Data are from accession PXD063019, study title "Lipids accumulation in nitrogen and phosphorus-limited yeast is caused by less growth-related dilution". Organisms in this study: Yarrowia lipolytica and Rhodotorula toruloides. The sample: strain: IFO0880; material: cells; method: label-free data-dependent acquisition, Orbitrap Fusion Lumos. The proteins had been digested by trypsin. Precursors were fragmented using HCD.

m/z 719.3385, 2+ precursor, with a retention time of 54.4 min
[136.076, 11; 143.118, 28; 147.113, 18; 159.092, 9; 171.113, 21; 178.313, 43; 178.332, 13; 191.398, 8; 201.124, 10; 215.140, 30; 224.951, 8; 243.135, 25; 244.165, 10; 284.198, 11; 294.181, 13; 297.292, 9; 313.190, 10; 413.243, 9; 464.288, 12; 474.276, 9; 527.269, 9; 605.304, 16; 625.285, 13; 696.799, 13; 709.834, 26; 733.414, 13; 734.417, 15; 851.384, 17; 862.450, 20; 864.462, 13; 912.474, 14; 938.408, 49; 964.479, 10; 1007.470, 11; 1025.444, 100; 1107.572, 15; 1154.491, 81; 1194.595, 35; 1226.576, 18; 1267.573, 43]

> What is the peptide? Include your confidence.
AVIESSMDMVAER
Assignment confidence: almost certain, 99%

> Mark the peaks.
1025.444 [y_9] | 1154.491 [y_10] | 938.408 [y_8] | 1267.573 [y_11] | 215.140 [internal IE-CO] | 143.118 [a_2] | 243.135 [internal IE] | 171.113 [b_2] | 851.384 [y_7] | 605.304 [y_5] | 625.285 [y_11-H2O++] | 284.198 [b_3] | 474.276 [y_4] | 413.243 [b_4]

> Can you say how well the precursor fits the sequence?
The calculated value is m/z 719.3393, and the resulting error is -1.0 ppm.

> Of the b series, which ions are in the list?
b2, b3 and b4.

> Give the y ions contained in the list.
y4, y5, y7, y8, y9, y10 and y11.

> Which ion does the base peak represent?
m/z 1025.444 is assigned as y_9, that is, the last 9 residues (SSMDMVAER), charge 1+.